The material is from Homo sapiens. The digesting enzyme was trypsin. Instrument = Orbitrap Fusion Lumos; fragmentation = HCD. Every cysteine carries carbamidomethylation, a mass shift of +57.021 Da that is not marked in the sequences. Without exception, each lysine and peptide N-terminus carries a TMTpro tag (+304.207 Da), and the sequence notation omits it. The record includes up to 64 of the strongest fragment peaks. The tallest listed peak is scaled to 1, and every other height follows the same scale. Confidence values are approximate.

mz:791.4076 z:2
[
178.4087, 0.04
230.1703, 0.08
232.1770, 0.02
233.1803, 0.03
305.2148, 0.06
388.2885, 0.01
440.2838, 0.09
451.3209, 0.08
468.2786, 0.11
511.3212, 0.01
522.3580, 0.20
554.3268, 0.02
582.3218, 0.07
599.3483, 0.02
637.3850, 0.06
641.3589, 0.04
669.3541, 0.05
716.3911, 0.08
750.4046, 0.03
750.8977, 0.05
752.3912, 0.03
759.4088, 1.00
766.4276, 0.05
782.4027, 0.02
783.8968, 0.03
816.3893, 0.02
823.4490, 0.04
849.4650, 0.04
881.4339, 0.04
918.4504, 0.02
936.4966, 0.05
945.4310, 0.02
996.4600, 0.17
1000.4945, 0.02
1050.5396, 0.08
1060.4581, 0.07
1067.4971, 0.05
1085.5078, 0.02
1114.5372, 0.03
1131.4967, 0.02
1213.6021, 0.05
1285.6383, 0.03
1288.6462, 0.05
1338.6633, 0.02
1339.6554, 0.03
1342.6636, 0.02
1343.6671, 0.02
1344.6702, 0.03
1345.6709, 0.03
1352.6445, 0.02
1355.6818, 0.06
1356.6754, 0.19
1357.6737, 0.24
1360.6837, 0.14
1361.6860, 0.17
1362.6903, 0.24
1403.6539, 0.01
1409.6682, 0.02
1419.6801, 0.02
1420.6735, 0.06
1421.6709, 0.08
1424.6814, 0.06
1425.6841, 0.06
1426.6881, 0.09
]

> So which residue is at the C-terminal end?
Lysine [K].

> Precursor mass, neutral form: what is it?
1580.801 Da, which is the difference m/z − 1.00728 multiplied by 2.

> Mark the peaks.
305.2148 -> intact tag; 440.2838 -> a1+; 451.3209 -> y1+; 468.2786 -> b1+; 522.3580 -> y2+; 554.3268 -> a2+; 582.3218 -> b2+; 637.3850 -> y3+; 641.3589 -> a3+; 669.3541 -> b3+; 752.3912 -> b4-CH4SO+; 759.4088 -> prec-CH4SO++; 766.4276 -> y4+; 782.4027 -> prec-H2O++; 816.3893 -> b4+; 849.4650 -> y5-CH4SO+; 881.4339 -> b5-CH4SO+; 936.4966 -> y6-CH4SO+; 945.4310 -> b5+; 996.4600 -> b6-CH4SO+; 1000.4945 -> y6+; 1050.5396 -> y7-CH4SO+; 1060.4581 -> b6+; 1067.4971 -> b7-CH4SO+; 1114.5372 -> y7+; 1131.4967 -> b7+

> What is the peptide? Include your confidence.
YNSM(ox)EDAK
Confidence: 0.99

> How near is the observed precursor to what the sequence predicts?
Theory gives m/z 791.4074; the error is then +0.3 ppm.

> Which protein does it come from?
Thioredoxin domain-containing protein 5 (TXNDC5, Q8NBS9), residues 106 to 113.

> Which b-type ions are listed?
b1, b2, b3, b4, b5, b6 and b7.